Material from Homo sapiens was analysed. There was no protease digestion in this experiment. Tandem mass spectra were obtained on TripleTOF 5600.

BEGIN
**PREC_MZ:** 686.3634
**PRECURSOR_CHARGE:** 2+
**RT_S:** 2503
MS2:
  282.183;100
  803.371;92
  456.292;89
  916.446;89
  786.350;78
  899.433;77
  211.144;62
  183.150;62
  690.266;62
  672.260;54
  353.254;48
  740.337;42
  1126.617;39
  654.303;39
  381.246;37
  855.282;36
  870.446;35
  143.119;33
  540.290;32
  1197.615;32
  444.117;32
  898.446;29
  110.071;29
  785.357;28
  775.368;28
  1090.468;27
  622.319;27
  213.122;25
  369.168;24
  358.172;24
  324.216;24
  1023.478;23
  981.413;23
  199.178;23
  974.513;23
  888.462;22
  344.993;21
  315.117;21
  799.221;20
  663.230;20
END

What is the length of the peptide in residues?
It has 13 residues.

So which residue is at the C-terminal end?
G, glycine.

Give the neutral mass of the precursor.
A neutral mass of 1370.712 Da follows from (m/z − 1.00728) × 2.

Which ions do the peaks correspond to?
456.292 y5 | 358.172 b3 +LDE | 690.266 b6 +NSM | 803.371 b7 +L | 916.446 b8 +I | 1126.617 b10 +PI | 1197.615 b11 +A | 672.260 b6-H2O | 785.357 b7-H2O | 786.350 b7-NH3 | 898.446 b8-H2O | 899.433 b8-NH3 | 775.368 a7 | 888.462 a8 | 183.150 int. IP-CO | 211.144 int. IP | 282.183 int. PIA

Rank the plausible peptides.
LDENSMLIPIAVG
Estimated probability: 99%

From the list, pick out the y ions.
y5.